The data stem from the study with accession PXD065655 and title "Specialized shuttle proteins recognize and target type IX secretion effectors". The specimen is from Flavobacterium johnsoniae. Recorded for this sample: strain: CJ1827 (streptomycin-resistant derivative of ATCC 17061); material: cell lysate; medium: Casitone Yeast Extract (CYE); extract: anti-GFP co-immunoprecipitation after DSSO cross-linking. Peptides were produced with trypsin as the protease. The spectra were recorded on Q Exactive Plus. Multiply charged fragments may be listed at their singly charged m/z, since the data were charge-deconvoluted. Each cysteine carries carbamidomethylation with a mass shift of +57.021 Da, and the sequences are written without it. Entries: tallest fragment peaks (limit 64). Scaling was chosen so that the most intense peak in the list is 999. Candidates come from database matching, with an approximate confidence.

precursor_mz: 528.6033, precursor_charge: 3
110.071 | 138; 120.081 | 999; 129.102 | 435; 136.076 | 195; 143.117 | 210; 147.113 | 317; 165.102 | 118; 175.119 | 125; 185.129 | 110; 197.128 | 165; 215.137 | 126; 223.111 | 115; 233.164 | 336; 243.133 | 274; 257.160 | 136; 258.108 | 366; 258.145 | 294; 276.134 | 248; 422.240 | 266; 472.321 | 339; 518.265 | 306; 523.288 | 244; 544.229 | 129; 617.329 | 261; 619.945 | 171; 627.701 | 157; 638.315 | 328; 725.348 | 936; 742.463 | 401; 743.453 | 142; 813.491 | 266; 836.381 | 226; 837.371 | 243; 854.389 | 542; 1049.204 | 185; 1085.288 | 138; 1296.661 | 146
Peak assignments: 147.113 is y1, 422.240 is y3, 523.288 is y4, 638.315 is y5, 725.348 is y6, 854.389 is y7, 518.265 is b4, 617.329 is b5, 129.102 is y1-H2O, 257.160 is y2-H2O, 258.145 is y2-NH3, 836.381 is y7-H2O, 837.371 is y7-NH3, 233.164 is a2, 215.137 is int(LE-CO), 243.133 is int(LE), 258.108 is int(QE), 276.134 is int(FQ), 120.081 is immonium F
Call: LFQEVLESDTFQK
Confidence: 0.99
Formula: C72H110N16O24 | Explained intensity: 68% | Bonds covered: 8 of 12 | Source protein: Xylan alpha-1,2-glucuronidase (Fjoh_1993, A5FIE2) | Residues: 423-435 | Protein's organism: Flavobacterium johnsoniae | Neutral mass: 1582.788 Da | Order not shown by the fragments: L1-E4, F11-Q12